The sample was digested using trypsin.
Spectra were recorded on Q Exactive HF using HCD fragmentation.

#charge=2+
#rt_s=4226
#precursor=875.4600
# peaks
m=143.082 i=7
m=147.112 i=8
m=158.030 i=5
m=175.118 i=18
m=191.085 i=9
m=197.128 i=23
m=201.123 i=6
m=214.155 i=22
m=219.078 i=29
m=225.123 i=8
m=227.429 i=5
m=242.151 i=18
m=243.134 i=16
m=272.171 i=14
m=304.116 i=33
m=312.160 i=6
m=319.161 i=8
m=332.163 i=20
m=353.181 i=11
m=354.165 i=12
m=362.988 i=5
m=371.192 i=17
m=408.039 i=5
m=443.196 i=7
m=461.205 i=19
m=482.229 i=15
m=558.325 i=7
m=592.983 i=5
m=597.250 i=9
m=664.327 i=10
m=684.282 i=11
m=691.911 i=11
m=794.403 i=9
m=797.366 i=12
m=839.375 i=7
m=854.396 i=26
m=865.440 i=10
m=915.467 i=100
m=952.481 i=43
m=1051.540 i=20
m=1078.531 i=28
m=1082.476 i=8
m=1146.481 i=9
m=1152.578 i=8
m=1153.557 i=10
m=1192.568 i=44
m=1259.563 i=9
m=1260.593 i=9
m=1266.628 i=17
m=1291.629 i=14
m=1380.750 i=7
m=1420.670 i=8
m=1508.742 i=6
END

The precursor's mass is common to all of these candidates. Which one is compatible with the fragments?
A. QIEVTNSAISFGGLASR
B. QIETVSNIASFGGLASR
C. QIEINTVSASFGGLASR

Candidate C: QIEINTVSASFGGLASR. Number of matched b and y ions: 5 for A, 6 for B and 10 for C.

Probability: 99%
Fragment assignments: {"y1": 175.12, "y8": 794.40, "y9": 865.44, "y10": 952.48, "y11": 1051.54, "y12": 1152.58, "y13": 1266.63, "y15": 1508.74, "b2": 242.15, "b3": 371.19, "b2-NH3": 225.12, "b3-H2O": 353.18, "b3-NH3": 354.17, "a2": 214.16}
Likely also present: SMLEVNYPMENGIVR (2+), giving b2 219.08, y5 558.33, y8 915.47, y10 1192.57, y11 1291.63, y12 1420.67